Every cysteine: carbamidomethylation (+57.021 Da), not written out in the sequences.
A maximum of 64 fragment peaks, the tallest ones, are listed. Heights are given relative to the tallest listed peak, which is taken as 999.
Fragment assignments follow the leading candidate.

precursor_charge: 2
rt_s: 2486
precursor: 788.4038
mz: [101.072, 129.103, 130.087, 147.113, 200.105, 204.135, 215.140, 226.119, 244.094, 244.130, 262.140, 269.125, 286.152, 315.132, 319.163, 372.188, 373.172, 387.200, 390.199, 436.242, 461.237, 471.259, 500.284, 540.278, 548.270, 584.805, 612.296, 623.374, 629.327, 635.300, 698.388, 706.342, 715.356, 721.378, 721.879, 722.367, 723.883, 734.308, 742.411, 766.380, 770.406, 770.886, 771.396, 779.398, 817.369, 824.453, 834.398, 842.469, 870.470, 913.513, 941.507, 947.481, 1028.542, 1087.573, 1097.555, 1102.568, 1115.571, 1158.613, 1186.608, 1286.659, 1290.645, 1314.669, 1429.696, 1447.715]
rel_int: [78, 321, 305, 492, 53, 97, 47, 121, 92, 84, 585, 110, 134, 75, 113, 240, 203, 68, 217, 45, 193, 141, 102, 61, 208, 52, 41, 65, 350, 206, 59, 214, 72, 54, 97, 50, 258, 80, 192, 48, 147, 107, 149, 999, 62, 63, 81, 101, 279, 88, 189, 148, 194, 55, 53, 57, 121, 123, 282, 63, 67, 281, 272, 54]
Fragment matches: 147.113 (y1 +K), 262.140 (y2 +D), 390.199 (y3 +Q), 461.237 (y4 +A), 548.270 (y5 +S), 635.300 (y6 +S), 706.342 (y7 +A), 834.398 (y8 +Q), 947.481 (y9 +L), 1290.645 (y12 +TLE), 723.883 (y13^2+ +R), 286.152 (b2 +ER), 387.200 (b3 +T), 500.284 (b4 +L), 629.327 (b5 +E), 742.411 (b6 +L), 870.470 (b7 +Q), 941.507 (b8 +A), 471.259 (b8^2+), 1028.542 (b9 +S), 1115.571 (b10 +S), 1186.608 (b11 +A), 1314.669 (b12 +Q), 1429.696 (b13 +D), 715.356 (b13^2+), 129.103 (y1-H2O), 130.087 (y1-NH3), 244.130 (y2-H2O), 372.188 (y3-H2O), 373.172 (y3-NH3), 817.369 (y8-NH3), 269.125 (b2-NH3), 612.296 (b5-NH3), 1097.555 (b10-H2O), 584.805 (b11-H2O^2+), 913.513 (a8), 1087.573 (a10), 1158.613 (a11), 779.398 (precursor-H2O^2+), 200.105 (internal QA), 215.140 (internal TL), 244.094 (internal QD), 315.132 (internal AQD), 101.072 (immonium Q)
Ranking: {"ERTLELQASSAQDK": "99%"}
Elemental formula: C64H110N20O26
Theoretical neutral mass: 1574.7900 Da
Backbone bonds with an ion: 13 of 13
Order taken from the database: none

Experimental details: Taxonomy: Homo sapiens. The sample: method: Q Exactive, LC-MS/MS. Proteins were digested with trypsin. Fragmentation was carried out by HCD.